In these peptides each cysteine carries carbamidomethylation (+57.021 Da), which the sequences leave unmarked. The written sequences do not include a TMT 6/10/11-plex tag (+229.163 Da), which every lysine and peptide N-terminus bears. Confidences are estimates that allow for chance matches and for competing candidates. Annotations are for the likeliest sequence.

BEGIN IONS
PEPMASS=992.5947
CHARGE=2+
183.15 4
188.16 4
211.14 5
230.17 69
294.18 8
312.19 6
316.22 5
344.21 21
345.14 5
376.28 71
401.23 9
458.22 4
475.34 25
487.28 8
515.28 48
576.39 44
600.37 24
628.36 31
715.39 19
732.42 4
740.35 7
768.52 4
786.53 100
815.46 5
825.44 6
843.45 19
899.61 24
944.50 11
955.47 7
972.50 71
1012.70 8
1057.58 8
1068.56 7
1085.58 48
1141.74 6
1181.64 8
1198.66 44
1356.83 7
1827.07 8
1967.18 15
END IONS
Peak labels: 376.28 [y1 +K] | 475.34 [y2 +V] | 576.39 [y3 +T] | 786.53 [y5 +PI] | 899.61 [y6 +L] | 1012.70 [y7 +I] | 1141.74 [y8 +E] | 1356.83 [y10 +SQ] | 344.21 [b1 +N] | 401.23 [b2 +G] | 515.28 [b3 +N] | 628.36 [b4 +I] | 715.39 [b5 +S] | 843.45 [b6 +Q] | 972.50 [b7 +E] | 1085.58 [b8 +I] | 1198.66 [b9 +L] | 768.52 [y5-H2O] | 825.44 [b6-H2O] | 955.47 [b7-NH3] | 1068.56 [b8-NH3] | 1181.64 [b9-NH3] | 316.22 [a1] | 487.28 [a3] | 600.37 [a4] | 815.46 [a6] | 944.50 [a7] | 1057.58 [a8] | 183.15 [internal-LP-CO] | 211.14 [internal-LP] | 294.18 [internal-PIT-H2O] | 312.19 [internal-PIT] | 345.14 [internal-SQE] | 458.22 [internal-ISQE] | 230.17 [tag ion]
Top hit: NGNISQEILPITVK
Est. probability: 0.99
Molecular formula: C83[13C]8H156N20[15N]2O26
Calculated monoisotopic mass: 1983.1770 Da
Matched intensity: 95%
Protein match: Putative acetyl-CoA C-acetyltransferase VraB (vraB, Q7A2W9)
Residues: 187-200
Measured neutral mass: 1983.175 Da
Stretches of unproven order: P10-I11

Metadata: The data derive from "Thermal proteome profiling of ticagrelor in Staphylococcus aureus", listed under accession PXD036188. The material is from Staphylococcus aureus. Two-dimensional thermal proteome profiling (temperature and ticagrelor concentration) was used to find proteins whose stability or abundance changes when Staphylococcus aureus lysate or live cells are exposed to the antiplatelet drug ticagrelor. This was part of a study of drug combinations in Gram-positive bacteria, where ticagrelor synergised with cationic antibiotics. Conditions of this sample: tmt mix: ticagrelor doses and temperatures (2D thermal proteome profiling). Proteins were cut into peptides with trypsin. Instrument used: Q Exactive.